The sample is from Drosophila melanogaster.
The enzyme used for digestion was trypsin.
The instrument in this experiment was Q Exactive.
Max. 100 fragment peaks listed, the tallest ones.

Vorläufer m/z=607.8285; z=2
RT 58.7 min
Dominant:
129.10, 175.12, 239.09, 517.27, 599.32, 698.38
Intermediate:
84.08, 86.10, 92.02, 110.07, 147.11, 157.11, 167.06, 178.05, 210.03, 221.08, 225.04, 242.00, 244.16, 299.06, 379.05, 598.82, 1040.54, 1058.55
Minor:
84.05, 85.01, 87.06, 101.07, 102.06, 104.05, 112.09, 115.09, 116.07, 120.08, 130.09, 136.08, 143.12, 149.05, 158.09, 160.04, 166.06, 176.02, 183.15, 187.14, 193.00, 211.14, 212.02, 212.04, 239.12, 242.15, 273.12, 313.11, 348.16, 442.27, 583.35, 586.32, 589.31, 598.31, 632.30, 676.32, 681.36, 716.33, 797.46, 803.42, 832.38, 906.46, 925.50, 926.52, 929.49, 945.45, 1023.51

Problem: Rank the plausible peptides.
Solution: RLIAEDVQDR
Posterior probability: 99%

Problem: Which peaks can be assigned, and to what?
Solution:
m/z 175.12: y1
m/z 517.27: y4
m/z 632.30: y5
m/z 832.38: y7
m/z 945.45: y8
m/z 1058.55: y9
m/z 583.35: b5
m/z 698.38: b6
m/z 797.46: b7
m/z 925.50: b8
m/z 1040.54: b9
m/z 157.11: y1-H2O
m/z 158.09: y1-NH3
m/z 273.12: y2-NH3
m/z 681.36: b6-NH3
m/z 1023.51: b9-NH3
m/z 598.82: prec-H2O 2+
m/z 599.32: prec-NH3 2+
m/z 84.05: immonium E-H2O
m/z 86.10: immonium L/I
m/z 101.07: immonium Q
m/z 102.06: immonium E
m/z 112.09: immonium R-NH3

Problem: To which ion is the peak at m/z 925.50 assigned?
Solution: Peak m/z 925.50 -> b8: the first 8 residues (RLIAEDVQ), charge 1+.

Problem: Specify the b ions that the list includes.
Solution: b5, b6, b7, b8 and b9.

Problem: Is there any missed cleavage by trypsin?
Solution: Yes: after R1 (1 in all).

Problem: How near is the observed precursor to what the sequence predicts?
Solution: The theoretical value, m/z 607.8280, yields a relative error of +0.8 ppm.